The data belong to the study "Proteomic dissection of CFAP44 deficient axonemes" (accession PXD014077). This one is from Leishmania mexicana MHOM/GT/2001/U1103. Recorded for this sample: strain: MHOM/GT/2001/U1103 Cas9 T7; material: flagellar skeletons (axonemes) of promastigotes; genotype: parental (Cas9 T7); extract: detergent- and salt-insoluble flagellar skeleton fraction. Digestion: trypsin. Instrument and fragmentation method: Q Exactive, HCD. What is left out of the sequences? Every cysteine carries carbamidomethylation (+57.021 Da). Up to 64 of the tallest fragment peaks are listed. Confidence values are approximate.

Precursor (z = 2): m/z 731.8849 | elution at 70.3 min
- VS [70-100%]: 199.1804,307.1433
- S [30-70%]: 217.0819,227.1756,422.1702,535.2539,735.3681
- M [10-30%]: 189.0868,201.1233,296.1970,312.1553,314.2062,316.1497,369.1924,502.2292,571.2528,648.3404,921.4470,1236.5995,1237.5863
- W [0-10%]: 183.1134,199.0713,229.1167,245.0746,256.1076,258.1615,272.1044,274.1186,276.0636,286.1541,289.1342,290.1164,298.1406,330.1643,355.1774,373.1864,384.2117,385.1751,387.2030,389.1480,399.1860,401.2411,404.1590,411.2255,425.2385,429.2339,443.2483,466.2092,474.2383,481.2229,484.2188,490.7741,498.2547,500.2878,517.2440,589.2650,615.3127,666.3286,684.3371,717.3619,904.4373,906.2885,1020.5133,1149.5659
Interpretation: LISEVWSIIDCK
Confidence: very high
Mods: only the fixed ones | Molecular formula: C66H107N15O20S | Monoisotopic mass: 1461.7538 Da | Intensity explained: 89% | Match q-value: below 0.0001 | Protein: Tubulin-tyrsoine ligase-like protein (LMXM_11_0400, E9ANI6) | Species: Leishmania mexicana | Observed mass: 1461.755 Da | Order not shown by the fragments: C11-K12
What each peak is:
199.1804 a2
307.1433 y2
422.1702 y3
217.0819 internal SE
735.3681 y6
535.2539 y4
227.1756 b2
316.1497 internal SEV
921.4470 y7
369.1924 internal WSI-H2O
201.1233 internal IS
648.3404 y5
502.2292 internal SEVW
1236.5995 y10
189.0868 internal SE-CO
312.1553 internal ISE-H2O
314.2062 b3
296.1970 b3-H2O
256.1076 internal WS-H2O
1020.5133 y8
274.1186 internal WS
429.2339 internal ISEV
404.1590 y3-H2O
387.2030 internal WSI
298.1406 internal SEV-H2O
183.1134 internal IS-H2O
355.1774 internal VWS-H2O
276.0636 internal DC
289.1342 y2-H2O
425.2385 b4-H2O
389.1480 internal IDC
229.1167 internal EV
286.1541 internal VW
517.2440 y4-H2O
330.1643 internal ISE
1149.5659 y9
290.1164 y2-NH3
258.1615 internal VW-CO
199.0713 internal SE-H2O
904.4373 y7-NH3
500.2878 internal WSII
373.1864 internal VWS
666.3286 y11-H2O^2
717.3619 y6-H2O
443.2483 b4